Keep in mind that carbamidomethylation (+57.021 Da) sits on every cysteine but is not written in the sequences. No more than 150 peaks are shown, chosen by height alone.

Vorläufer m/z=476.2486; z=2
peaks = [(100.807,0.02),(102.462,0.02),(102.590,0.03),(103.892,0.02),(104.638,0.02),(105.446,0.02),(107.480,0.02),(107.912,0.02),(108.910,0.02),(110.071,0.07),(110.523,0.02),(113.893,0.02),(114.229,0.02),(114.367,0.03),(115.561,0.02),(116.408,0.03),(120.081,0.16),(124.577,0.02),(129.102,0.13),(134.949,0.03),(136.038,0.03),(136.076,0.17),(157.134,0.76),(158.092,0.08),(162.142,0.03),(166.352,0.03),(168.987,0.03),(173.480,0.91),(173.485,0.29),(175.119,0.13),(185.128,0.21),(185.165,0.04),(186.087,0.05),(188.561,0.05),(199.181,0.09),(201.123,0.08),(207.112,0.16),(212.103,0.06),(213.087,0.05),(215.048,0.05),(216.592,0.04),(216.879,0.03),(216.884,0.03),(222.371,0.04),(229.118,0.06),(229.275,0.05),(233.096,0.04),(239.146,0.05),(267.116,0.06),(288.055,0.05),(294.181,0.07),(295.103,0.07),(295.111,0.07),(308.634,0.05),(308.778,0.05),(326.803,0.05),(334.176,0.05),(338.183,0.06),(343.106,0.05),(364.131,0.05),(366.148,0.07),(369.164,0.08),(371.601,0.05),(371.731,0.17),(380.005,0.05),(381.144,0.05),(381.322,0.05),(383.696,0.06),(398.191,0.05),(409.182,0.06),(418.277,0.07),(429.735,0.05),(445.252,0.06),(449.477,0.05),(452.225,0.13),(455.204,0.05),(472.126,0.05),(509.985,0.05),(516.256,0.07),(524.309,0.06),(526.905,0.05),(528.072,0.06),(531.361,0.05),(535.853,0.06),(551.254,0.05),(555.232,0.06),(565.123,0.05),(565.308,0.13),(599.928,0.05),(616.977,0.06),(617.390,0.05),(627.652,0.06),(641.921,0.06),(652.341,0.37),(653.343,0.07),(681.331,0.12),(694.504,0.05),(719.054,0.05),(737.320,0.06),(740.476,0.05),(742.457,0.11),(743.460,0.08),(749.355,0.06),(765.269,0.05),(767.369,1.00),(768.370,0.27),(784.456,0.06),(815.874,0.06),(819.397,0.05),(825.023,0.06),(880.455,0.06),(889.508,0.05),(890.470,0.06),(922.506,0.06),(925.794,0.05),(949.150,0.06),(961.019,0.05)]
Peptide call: ALDSINYR (high)
PTMs: none
Monoisotopic mass: 950.4821 Da
Precursor mass error: +0.5 ppm
Organism: Chlamydomonas reinhardtii
Measured neutral mass: 950.483 Da
Residues the ladder does not order: none
Peak annotations: y6+ at 767.369 | a2+ at 157.134 | y5+ at 652.341 | y6+ isotope at 768.370 | b2+ at 185.128 | Imm-Y at 136.076 | y1+ at 175.119 | y3+ at 452.225 | y4+ at 565.308 | y1-NH3+ at 158.092 | y5+ isotope at 653.343 | y7+ at 880.455 | y2+ at 338.183 | y6-H2O+ at 749.355

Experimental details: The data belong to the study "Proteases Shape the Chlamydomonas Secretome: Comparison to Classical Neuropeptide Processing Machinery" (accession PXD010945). Sample from Chlamydomonas reinhardtii. Sample conditions: material: soluble secretome of mating gametes; extract: SDS-PAGE gel slice, tryptic digest. Digest: trypsin. Spectra from Orbitrap Fusion, fragmentation method HCD.